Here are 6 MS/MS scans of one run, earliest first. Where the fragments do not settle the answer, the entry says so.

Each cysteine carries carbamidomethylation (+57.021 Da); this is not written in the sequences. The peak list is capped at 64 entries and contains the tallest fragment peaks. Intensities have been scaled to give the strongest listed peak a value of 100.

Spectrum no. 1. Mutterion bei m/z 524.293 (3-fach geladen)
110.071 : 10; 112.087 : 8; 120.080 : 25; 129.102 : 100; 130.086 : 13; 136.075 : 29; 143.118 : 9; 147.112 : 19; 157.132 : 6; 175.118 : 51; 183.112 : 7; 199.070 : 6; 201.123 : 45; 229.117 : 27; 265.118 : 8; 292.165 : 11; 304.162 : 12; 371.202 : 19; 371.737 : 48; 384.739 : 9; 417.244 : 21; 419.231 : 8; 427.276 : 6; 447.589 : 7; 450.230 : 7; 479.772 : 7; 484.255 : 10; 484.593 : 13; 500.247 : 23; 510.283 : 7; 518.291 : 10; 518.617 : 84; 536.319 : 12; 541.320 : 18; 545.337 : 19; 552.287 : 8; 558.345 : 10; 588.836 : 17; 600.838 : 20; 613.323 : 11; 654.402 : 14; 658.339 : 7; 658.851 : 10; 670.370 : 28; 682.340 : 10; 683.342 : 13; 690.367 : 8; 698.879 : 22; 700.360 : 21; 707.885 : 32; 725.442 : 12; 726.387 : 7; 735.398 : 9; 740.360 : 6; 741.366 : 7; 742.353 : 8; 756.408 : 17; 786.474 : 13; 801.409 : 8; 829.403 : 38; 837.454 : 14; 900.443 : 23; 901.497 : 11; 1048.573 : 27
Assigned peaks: imm R-17 112.087, imm F 120.080, imm Y 136.075, y1 175.118, a2 201.123, b2 229.117, y2 304.162, y6-18^2 384.739, y3 417.244, y4 545.337, y9^2 588.836, y10^2 670.370, y11-17^2 726.387, y6 786.474, y7 901.497, y8 1048.573
What it could be:
* VEYKFDQLKIER as its M+3 isotope (99%)

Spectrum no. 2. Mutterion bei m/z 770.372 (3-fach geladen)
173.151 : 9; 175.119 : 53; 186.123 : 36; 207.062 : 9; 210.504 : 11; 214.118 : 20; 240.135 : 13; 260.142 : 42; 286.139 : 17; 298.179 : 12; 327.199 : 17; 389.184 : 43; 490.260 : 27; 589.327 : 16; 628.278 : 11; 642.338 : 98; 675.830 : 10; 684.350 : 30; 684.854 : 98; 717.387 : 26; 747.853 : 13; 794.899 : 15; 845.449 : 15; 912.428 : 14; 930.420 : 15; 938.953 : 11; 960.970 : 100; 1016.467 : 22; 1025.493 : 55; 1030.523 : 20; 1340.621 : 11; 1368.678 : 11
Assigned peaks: y1 175.119, b2 260.142, b3 389.184, y4 490.260, y5 589.327, y6 717.387, y13^2 747.853, y7 845.449, y16^2 912.428, y18-18^2 1016.467, y18^2 1025.493, y9 1030.523
What it could be:
* MKEPTLDEAIEGQQQVTVDR, carrying a sodium ion in place of a proton (+21.982 Da) at an undetermined site (90%)

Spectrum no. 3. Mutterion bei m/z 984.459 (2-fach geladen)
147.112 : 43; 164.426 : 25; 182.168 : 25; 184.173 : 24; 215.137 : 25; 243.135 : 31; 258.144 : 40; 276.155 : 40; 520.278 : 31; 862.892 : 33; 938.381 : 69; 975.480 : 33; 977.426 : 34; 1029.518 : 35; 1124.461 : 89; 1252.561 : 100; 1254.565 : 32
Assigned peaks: y1 147.112, a2 215.137, b2 243.135, y2-18 258.144, y2 276.155, y4 520.278, y13^2 862.892, y7 938.381, b8 1029.518, y8 1124.461, y9 1252.561
What it could be:
* LEEETIKWCEEMLEK as its M+1 isotope (99%)

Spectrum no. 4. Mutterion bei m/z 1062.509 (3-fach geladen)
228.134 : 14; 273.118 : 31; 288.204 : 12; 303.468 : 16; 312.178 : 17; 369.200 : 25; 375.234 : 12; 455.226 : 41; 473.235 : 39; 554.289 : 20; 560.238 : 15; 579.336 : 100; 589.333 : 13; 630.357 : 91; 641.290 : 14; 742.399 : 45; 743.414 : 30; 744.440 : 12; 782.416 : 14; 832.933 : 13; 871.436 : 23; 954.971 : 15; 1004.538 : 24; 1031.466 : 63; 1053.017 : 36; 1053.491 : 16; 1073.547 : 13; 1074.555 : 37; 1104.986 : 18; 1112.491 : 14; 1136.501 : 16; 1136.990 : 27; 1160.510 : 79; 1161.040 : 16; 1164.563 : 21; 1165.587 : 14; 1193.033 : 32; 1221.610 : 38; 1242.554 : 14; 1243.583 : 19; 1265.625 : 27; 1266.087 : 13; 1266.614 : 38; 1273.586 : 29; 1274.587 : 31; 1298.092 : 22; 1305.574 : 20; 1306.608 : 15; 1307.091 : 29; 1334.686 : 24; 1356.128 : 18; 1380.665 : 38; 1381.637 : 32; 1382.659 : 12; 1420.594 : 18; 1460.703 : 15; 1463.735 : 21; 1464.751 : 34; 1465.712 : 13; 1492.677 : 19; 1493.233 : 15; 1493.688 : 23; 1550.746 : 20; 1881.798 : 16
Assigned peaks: internal SNA 273.118, y2 312.178, y3 369.200, b5-18 455.226, b5 473.235, b6-18 554.289, y5 579.336, y6 742.399, b8-17 782.416, y7 871.436, y8 1031.466, y19^2 1136.501, y9 1160.510, y20-64^2 1161.040, y20^2 1193.033, y10 1273.586, y10 13C 1274.587, y22-17^2 1298.092, y22^2 1306.608, y23^2 1356.128, y24-18^2 1382.659, y16 1881.798
What it could be:
* SISNAVQVIFKDGTSTDM(ox)IECEYPLGHR as its M+2 isotope (90%)

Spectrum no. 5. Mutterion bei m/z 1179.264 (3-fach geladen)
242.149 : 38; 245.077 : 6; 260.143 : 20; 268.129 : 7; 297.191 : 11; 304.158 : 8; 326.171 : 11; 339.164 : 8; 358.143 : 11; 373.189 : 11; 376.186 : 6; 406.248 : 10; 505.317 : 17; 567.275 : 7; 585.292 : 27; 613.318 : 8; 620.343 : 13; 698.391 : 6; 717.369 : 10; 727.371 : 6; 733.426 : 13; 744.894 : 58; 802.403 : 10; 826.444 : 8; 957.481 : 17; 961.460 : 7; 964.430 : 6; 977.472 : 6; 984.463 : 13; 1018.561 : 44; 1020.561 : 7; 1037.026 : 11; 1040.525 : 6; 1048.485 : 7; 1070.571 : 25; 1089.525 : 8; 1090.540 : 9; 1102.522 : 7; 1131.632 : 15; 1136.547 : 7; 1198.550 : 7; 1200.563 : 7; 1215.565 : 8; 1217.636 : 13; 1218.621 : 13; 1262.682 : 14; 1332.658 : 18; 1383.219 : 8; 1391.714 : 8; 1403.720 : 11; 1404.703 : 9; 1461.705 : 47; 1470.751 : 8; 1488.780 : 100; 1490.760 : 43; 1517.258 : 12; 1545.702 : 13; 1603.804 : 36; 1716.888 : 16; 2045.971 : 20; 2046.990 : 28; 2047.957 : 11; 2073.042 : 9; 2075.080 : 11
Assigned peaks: b3 242.149, internal DE 245.077, internal MK 260.143, internal PEV 326.171, internal PEM 358.143, b4 373.189, internal LFD 376.186, y3 406.248, y4 505.317, y5 620.343, b7 727.371, y6 733.426, y13^2 744.894, y14^2 802.403, b8 826.444, b9 957.481, y9 1018.561, y19^2 1037.026, b10 1070.571, y10 1131.632, b21^2 1136.547, b11 1217.636, y11 1262.682, b12 1332.658, y12 1391.714, b13 1461.705, y13-18 1470.751, y13 1488.780, y27^2 1517.258, y14 1603.804, y15 1716.888, b19 2045.971, b19 13C 2046.990, y19 2073.042
What it could be:
* GLAMKPEVMLFDEPTSALDPEMIGEVLDVMKK as its M+2 isotope (99%)

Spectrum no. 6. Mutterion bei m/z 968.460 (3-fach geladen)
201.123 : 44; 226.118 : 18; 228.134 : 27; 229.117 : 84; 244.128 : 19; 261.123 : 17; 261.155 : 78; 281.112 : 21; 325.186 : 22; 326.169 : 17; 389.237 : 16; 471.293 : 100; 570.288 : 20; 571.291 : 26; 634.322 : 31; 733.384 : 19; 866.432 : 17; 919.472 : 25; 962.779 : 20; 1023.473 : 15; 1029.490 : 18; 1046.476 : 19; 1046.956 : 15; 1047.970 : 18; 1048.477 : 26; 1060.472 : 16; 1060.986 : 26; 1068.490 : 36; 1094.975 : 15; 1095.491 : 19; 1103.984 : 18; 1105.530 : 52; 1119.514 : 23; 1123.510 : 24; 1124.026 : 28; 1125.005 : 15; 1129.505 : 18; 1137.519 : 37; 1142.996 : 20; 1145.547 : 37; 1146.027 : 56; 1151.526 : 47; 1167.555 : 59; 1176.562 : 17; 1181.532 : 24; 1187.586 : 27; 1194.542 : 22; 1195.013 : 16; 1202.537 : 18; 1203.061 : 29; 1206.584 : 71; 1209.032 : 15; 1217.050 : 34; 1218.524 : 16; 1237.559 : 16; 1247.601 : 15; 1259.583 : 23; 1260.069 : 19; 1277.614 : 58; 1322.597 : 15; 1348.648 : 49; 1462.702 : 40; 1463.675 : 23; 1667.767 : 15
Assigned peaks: b11 1145.547, y24^2 1181.532, y25^2 1217.050, b13 1259.583
What it could be:
* LVKQAAEMCGGGGGGRPDM(ox)AQAGGKQPEK as its M+2 isotope (25%)
* LVKQ(deam)AAEMCGGGGGGRPDM(ox)AQAGGKQPEK as its M+1 isotope (15%)
* QEGKTLGEAHLYFGCRNDNDFIYR (10%)
* LVKQAAEMCGGGGGGRPDM(ox)AQ(deam)AGGKQPEK as its M+1 isotope (5%)

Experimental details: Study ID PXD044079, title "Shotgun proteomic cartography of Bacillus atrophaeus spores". The sample comes from Bacillus atrophaeus ATCC 9372. Sample conditions: strain: ATCC 9372; material: spores; extract: SDS-PAGE single band, trypsin digest. The peptides come from proteins digested with trypsin. The instrument used was Q Exactive HF.